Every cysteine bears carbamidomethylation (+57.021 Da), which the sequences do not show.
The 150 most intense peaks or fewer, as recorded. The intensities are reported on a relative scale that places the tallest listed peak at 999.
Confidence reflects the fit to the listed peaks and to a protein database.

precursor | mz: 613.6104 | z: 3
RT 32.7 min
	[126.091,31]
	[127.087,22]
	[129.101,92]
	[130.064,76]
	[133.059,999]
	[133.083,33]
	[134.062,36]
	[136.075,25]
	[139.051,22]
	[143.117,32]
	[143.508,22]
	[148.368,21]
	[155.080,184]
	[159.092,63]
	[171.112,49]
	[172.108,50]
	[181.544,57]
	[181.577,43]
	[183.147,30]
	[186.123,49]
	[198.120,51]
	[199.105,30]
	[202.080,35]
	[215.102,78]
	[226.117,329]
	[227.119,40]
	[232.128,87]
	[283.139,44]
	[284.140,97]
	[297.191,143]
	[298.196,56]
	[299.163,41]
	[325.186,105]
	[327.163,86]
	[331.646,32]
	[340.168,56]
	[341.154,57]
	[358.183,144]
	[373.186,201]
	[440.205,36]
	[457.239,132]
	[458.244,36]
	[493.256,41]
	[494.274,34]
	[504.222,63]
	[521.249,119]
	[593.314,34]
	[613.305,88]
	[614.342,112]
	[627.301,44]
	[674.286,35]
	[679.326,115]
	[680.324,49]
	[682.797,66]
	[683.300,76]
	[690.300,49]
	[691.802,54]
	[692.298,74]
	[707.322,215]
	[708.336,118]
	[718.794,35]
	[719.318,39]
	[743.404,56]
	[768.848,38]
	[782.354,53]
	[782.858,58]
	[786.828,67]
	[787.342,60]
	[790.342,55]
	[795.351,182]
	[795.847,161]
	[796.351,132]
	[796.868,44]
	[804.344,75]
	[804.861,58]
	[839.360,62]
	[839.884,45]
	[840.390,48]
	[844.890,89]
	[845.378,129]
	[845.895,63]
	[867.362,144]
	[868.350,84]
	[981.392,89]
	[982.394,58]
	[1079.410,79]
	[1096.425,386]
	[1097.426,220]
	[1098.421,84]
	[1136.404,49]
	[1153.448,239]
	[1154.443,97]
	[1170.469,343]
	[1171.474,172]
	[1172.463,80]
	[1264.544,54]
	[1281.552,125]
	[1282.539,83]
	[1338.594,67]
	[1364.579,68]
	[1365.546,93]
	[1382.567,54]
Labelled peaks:
133.059: y1 +N
232.128: y2 +V
457.239: y5 +PGA
743.404: y8 +GKT
202.080: b2 +NS
358.183: b3 +R
521.249: b4 +Y
707.322: b5 +W
867.362: b6 +C
981.392: b7 +N
1096.425: b8 +D
1153.448: b9 +G
1281.552: b10 +K
1382.567: b11 +T
691.802: b11^2
768.848: b13^2 +PG
804.344: b14^2 +A
215.102: y2-17
440.205: y5-17
340.168: b3-18
341.154: b3-17
504.222: b4-17
690.300: b5-17
1079.410: b8-17
1136.404: b9-17
1364.579: b11-18
1365.546: b11-17
682.797: b11-18^2
795.351: b14-18^2
844.890: b15-18^2
845.378: b15-17^2
679.326: a5
839.360: a6
127.087: internal PG-28
143.117: internal AV-28
155.080: internal PG
171.112: internal AV
186.123: internal GK
199.105: internal TP
226.117: internal PGA
325.186: internal PGAV
327.163: internal TPGA
136.075: Y immonium
159.092: W immonium
134.062: y1 M+1
227.119: internal PGA M+1
458.244: y5 M+1
680.324: a5 M+1
683.300: b11-18^2 M+1
692.298: b11^2 M+1
795.847: b14-18^2 M+1
796.351: b14-18^2 M+2
982.394: b7 M+1
1097.426: b8 M+1
1098.421: b8 M+2
1154.443: b9 M+1
Possible sequences:
* NSRYWCNDGKTPGAVN: 99%
Formula: C77H115N25O26S | Monoisotopic mass: 1837.8166 Da | Mass error: -3.9 ppm | Matched intensity: 67% | Bond coverage: 13 of 15 | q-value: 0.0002 | Organism: Homo sapiens | Neutral mass: 1837.809 Da | Order taken from the database: N1-S2, P12-G13

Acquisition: The sample is from Homo sapiens. Conditions of this sample: material: tear fluid; extract: endogenous peptides (10 kDa filtrate). No digest: the peptides were measured without adding a protease. Instrument: Orbitrap Eclipse, HCD.